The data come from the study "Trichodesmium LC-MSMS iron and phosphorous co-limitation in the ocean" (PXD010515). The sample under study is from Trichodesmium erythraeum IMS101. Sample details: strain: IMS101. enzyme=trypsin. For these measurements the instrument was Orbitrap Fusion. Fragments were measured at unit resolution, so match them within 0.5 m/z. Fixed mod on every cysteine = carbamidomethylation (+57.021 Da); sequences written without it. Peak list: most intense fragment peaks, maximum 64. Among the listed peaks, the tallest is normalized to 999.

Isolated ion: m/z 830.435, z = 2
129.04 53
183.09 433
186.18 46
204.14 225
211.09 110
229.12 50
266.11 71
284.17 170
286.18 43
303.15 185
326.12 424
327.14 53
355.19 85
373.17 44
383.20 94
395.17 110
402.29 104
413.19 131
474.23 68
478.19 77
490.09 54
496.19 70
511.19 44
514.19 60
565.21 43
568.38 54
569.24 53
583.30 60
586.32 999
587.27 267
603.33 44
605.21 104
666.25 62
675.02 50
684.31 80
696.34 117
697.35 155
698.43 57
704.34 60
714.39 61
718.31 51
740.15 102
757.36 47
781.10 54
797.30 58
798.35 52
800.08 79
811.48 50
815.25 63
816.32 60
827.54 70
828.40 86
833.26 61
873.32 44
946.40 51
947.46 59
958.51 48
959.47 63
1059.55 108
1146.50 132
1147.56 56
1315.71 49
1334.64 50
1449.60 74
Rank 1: PLDSTSTMLQPSVVGK
Est. probability: 99%
PTMs: none; Formula: C71H122N18O25S; Bond coverage: 12 of 15; Organism: Trichodesmium erythraeum; Neutral mass: 1658.855 Da; Order not fixed by the main ion series: P1-L2, P11-S12, G15-K16
Annotated peaks: y6 = 586.32, a2 = 183.09, b3 = 326.12, y6 iso1 = 587.27, y2 = 204.14, y3 = 303.15, y7-17 = 697.35, y11 = 1146.50, b4 = 413.19, y7-18 = 696.34, b2 = 211.09, b4-18 = 395.17, y10 = 1059.55, y4 = 402.29, b7-18 = 684.31, y14 = 1449.60, y8 = 827.54, b5-18 = 496.19, b8-18 = 815.25, y7 = 714.39, b8 = 833.26, b5 = 514.19, b6-18 = 583.30, y7-17 iso1 = 698.43, y11 iso1 = 1147.56, y6-18 = 568.38, y1-18 = 129.04, b9 = 946.40, y13 = 1334.64, y9 = 958.51, y2-18 = 186.18, y3-17 = 286.18